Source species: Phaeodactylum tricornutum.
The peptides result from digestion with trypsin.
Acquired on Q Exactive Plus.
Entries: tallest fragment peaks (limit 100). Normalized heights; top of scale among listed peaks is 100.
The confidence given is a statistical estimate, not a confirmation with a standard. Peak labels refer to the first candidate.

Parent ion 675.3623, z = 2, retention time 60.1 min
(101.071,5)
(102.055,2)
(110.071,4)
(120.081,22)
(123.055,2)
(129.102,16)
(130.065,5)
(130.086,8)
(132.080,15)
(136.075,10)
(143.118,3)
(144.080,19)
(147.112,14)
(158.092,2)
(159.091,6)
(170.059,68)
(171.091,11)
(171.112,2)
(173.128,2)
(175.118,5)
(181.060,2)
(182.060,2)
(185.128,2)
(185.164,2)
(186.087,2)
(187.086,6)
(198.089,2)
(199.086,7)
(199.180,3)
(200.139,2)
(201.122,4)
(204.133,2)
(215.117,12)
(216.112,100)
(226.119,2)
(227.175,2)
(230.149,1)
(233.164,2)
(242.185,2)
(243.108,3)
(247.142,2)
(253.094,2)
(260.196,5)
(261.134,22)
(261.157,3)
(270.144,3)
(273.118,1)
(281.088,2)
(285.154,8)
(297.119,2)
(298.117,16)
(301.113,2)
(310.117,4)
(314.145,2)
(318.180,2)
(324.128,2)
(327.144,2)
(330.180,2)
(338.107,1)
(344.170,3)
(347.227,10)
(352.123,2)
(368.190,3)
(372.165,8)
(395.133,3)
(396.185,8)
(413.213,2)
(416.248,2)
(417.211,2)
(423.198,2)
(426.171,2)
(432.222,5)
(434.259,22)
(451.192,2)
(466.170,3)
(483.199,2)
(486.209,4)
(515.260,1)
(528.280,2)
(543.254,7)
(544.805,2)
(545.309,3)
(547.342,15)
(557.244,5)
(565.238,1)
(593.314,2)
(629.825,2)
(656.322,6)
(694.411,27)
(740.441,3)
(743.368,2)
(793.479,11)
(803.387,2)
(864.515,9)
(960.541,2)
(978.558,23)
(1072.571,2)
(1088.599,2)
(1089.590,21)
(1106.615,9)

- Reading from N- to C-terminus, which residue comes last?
  K, that is, lysine.

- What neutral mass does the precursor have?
  1348.710 Da = 2 × (m/z − 1.00728).

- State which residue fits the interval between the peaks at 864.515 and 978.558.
  Observed difference: 114.043. Matching residue: asparagine (N). Residue mass: 114.043.

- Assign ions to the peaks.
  [(101.071, "imm(Q)"), (120.081, "imm(F)"), (129.102, "y1-18"), (130.086, "y1-17"), (143.118, "internal AV-28"), (147.112, "y1"), (158.092, "internal NA-28"), (159.091, "imm(W)"), (171.112, "internal AV"), (173.128, "internal LS-28"), (186.087, "internal NA"), (201.122, "internal LS"), (216.112, "a1"), (233.164, "internal FL-28"), (242.185, "y2-18"), (243.108, "internal QN"), (247.142, "internal VF"), (260.196, "y2"), (261.157, "internal FL"), (285.154, "internal NAV"), (314.145, "internal QNA"), (318.180, "internal AVF"), (344.170, "a2"), (347.227, "y3"), (372.165, "b2"), (413.213, "internal QNAV"), (416.248, "y4-18"), (432.222, "internal NAVF"), (434.259, "y4"), (486.209, "b3"), (544.805, "y10-18^2"), (545.309, "y10-18^2 isotope"), (547.342, "y5"), (557.244, "b4"), (694.411, "y6"), (793.479, "y7"), (803.387, "b6"), (864.515, "y8"), (960.541, "y9-18"), (978.558, "y9"), (1088.599, "y10-18"), (1089.590, "y10-17"), (1106.615, "y10")]

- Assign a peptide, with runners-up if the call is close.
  {"[+57.0215]-WQNAVFLSSLK": "strong"}

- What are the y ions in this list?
  y1, y2, y3, y4, y5, y6, y7, y8, y9 and y10.